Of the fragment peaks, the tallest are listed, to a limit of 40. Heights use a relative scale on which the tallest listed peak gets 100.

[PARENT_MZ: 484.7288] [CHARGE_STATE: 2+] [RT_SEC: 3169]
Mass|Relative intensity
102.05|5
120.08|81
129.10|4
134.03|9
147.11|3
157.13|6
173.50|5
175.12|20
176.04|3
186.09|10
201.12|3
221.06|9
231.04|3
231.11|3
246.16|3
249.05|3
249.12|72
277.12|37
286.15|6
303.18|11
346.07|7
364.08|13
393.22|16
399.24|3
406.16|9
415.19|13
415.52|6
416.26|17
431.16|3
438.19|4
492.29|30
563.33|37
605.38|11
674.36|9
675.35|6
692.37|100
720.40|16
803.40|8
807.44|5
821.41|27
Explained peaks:
ion	m/z
y1 +R	175.12
y2 +A	246.16
y3 +F	393.22
y4 +V	492.29
y5 +I	605.38
y6 +D	720.40
y7 +S	807.44
b2 +C(+58.01)S	249.05
b3 +D	364.08
b2-H2O	231.04
b3-H2O	346.07
a1	134.03
a2	221.06
immonium F	120.08
Peptide candidates:
  C(+58.01)SDIVFAR	99%
Modifications: carboxymethylation on C1
Formula: C41H65N11O14S
Theoretical neutral mass: 967.4433 Da
Intensity explained: 36%
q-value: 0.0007
Measured neutral mass: 967.443 Da
Order taken from the database: none
Likely also present: FEEFLQR (2+), giving b2 277.12, y2 303.18, b3 406.16, y3 416.26, y4 563.33, y5 692.37, y6 821.41

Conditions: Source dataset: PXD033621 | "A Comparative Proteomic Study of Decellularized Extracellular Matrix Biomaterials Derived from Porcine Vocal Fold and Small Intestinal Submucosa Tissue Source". Sampled organism(s): Sus scrofa. The sample: material: vocal fold; treatment: decellularized. Enzyme used for proteolysis: trypsin. The instrument in this experiment was Orbitrap Fusion.